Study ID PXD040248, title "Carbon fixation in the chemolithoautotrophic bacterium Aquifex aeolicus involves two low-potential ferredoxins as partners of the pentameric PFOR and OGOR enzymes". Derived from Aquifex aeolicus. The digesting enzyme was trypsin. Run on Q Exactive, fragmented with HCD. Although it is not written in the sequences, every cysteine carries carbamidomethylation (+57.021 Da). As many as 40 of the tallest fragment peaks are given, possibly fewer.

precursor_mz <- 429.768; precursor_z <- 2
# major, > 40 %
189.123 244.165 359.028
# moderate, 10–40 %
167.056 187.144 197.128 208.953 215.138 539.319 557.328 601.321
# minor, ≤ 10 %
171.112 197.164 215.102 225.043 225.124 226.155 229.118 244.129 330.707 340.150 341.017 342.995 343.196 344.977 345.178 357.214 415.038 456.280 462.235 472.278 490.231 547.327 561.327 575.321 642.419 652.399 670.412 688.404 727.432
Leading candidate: KDVLTIGL
Chance of being right: 0.99
Mods: none
Elemental formula: C39H71N9O12
Monoisotopic mass: 857.5222 Da
Share of listed intensity explained: 29%
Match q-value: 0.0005
From protein: Porin (aq_1862, O67714)
Location: 236-243
Species: Aquifex aeolicus
Cleavage: one end was not made by the enzyme
Residues the ladder does not order: K1-D2
Fragment matches: 171.112: y(2)-H2O, 189.123: y(2), 244.129: b(2), 343.196: b(3), 456.280: b(4), 539.319: b(5)-H2O, 557.328: b(5), 642.419: a(6), 652.399: b(6)-H2O, 670.412: b(6), 727.432: b(7)